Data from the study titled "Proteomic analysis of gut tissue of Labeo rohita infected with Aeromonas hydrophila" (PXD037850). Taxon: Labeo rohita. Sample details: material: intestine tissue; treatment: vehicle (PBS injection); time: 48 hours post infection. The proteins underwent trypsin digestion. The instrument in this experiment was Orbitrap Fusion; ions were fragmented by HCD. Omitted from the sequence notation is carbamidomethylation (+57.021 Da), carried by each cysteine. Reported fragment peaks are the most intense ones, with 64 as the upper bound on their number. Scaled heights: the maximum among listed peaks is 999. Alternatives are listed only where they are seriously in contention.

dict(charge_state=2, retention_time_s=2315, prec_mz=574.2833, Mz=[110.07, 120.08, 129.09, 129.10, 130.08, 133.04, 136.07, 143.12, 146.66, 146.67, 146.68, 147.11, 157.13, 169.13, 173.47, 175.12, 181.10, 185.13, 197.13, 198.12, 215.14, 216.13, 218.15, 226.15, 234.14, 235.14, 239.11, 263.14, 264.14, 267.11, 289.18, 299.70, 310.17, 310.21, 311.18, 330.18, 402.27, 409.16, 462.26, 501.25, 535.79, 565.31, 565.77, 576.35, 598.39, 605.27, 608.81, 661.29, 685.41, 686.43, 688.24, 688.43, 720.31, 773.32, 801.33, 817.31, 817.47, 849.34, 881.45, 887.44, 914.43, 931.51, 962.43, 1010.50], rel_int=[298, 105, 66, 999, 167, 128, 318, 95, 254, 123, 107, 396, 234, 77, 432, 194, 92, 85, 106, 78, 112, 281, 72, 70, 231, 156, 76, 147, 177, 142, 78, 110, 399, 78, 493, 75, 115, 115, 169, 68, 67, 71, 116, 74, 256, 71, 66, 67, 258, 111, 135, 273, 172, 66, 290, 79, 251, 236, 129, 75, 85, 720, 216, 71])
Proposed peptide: HECGGFLISK (99%)
Modified residues: only the fixed ones
Chemical formula: C50H78N14O15S
Theoretical neutral mass: 1146.5492 Da
Error: +2.5 ppm
Share of listed intensity explained: 30%
Bonds covered: 5 of 9
Stretches of unproven order: H1-E2, C3-F6
Assigned peaks: y1-H2O 129.10, y1 147.11, immonium H 110.07, b7 801.33, y2-H2O 216.13, y2 234.14, y1-NH3 130.08, b2 267.11, b6 688.24, y8 881.45, immonium C(cam) 133.04, prec-NH3(2+) 565.77, immonium F 120.08, a2 239.11
Another precursor seems to contribute: SKNEILSSIR [z=2] - y1 175.12, b3 330.18, y4 462.26, y6 688.43, y7 817.47, y8 931.51